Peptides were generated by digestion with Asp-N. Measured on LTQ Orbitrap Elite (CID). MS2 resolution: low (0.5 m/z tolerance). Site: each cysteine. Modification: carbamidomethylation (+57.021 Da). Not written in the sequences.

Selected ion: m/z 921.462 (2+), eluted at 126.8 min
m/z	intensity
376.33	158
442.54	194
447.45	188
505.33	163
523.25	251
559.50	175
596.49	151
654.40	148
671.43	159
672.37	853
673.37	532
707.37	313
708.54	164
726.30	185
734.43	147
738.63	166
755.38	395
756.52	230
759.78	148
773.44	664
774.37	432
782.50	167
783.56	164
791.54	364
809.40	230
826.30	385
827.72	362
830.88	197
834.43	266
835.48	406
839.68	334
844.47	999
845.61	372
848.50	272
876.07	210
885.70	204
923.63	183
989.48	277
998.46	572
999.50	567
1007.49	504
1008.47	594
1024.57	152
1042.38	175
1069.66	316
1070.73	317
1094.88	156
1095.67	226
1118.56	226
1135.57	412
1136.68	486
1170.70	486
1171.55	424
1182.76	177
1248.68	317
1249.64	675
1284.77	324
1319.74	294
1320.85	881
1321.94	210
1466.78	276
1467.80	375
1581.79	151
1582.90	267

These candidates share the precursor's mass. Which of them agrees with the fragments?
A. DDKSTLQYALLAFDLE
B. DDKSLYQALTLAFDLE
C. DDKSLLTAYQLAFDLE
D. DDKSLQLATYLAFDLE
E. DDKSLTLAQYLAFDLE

Candidate C. For the b and y ions, the match counts are 10 for A, 10 for B, 18 for C, 11 for D and 15 for E.

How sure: confident
Annotated peaks:
y3: 376.33
y4-H2O: 505.33
y4: 523.25
b6-H2O: 654.40
b6: 672.37
y6: 707.37
y6 isotope: 708.54
b7-H2O: 755.38
b7-H2O isotope: 756.52
b7: 773.44
b7 isotope: 774.37
b14++: 791.54
y7: 835.48
b8: 844.47
b8 isotope: 845.61
b9-H2O: 989.48
y8: 998.46
b9: 1007.49
y9: 1069.66
b10-NH3: 1118.56
b10: 1135.57
y10: 1170.70
y10 isotope: 1171.55
b11: 1248.68
b12: 1319.74
b13: 1466.78
b14: 1581.79